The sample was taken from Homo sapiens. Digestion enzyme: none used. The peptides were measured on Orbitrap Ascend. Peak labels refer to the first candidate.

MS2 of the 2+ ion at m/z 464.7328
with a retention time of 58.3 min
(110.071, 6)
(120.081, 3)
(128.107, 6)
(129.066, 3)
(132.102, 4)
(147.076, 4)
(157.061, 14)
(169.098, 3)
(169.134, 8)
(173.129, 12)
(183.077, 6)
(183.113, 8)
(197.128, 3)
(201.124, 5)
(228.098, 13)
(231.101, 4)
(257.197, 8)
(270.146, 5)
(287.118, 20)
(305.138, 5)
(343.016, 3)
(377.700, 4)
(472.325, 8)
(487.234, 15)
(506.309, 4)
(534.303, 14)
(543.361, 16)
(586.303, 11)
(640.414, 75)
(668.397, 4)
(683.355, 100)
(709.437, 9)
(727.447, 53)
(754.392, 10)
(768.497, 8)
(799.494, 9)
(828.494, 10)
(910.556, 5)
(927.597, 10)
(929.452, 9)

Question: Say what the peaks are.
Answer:
110.071 → H immonium
147.076 → a2
157.061 → b2-H2O
228.098 → b3-H2O
287.118 → y2
377.700 → y7++
487.234 → y4
534.303 → internal PVSLH
586.303 → y5
683.355 → y6
754.392 → y7

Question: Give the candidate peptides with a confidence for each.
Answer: SSAPVSLHM 0.99

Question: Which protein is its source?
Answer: Transcriptional activator GLI3 (GLI3, P10071), residues 351 to 359.

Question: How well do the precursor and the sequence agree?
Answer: Expected m/z 464.7315; deviation +2.8 ppm.

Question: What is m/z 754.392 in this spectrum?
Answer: m/z 754.392 is labelled y7, which refers to the last 7 residues (APVSLHM), charge 1+.